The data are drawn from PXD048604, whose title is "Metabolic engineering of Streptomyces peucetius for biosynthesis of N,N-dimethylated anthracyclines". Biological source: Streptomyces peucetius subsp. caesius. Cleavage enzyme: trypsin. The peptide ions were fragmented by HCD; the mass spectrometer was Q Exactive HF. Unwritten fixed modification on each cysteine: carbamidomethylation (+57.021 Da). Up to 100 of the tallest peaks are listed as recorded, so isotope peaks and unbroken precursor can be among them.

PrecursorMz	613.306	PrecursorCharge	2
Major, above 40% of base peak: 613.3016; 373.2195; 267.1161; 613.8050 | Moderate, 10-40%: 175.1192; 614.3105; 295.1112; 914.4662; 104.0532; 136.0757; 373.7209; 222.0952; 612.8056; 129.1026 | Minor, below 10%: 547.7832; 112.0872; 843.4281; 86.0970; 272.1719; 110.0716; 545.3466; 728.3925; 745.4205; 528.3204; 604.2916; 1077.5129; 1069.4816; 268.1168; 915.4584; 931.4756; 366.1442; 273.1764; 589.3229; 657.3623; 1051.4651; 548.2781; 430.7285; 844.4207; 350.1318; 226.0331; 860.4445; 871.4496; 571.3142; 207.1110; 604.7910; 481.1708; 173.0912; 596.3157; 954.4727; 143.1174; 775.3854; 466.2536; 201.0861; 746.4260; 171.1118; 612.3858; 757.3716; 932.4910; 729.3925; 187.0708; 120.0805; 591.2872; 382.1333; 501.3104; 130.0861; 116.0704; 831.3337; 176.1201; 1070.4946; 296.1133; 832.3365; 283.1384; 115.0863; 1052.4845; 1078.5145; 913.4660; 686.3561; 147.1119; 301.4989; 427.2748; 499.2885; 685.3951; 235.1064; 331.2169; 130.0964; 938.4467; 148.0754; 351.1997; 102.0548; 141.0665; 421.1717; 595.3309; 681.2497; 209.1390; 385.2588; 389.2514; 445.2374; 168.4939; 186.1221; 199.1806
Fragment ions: 175.1192 = y1 +R | 331.2169 = y2 +R | 545.3466 = y4 +TI | 745.4205 = y6 +AE | 373.2195 = y6(2+) | 860.4445 = y7 +D | 430.7285 = y7(2+) | 931.4756 = y8 +A | 466.2536 = y8(2+) | 547.7832 = y9(2+) +Y | 295.1112 = b2 +MY | 366.1442 = b3 +A | 481.1708 = b4 +D | 681.2497 = b6 +AE | 1051.4651 = b9 +TIR | 427.2748 = y3-NH3 | 528.3204 = y4-NH3 | 657.3623 = y5-NH3 | 728.3925 = y6-NH3 | 843.4281 = y7-NH3 | 913.4660 = y8-H2O | 914.4662 = y8-NH3 | 1077.5129 = y9-NH3 | 267.1161 = a2 | 604.2916 = p-H2O(2+) | 613.3016 = p(2+) | 173.0912 = internal-AE-CO | 187.0708 = internal-AD | 201.0861 = internal-AE | 207.1110 = internal-YA-CO | 235.1064 = internal-YA | 350.1318 = internal-YAD | 86.0970 = immonium L/I | 102.0548 = immonium E | 104.0532 = immonium M | 112.0872 = immonium R-NH3 | 136.0757 = immonium Y | 268.1168 = a2 M+1 | 296.1133 = b2 M+1 | 373.7209 = y6(2+) M+1 | 604.7910 = p-H2O(2+) M+1 | 613.8050 = p(2+) M+1 | 614.3105 = p(2+) M+2 | 729.3925 = y6-NH3 M+1 | 746.4260 = y6 M+1 | 1078.5145 = y9-NH3 M+1
Likeliest peptide: MYADAETIRR
P(correct): 0.99
Mods: none; Chemical formula: C51H84N16O17S; Backbone bonds with an ion: 7 of 9; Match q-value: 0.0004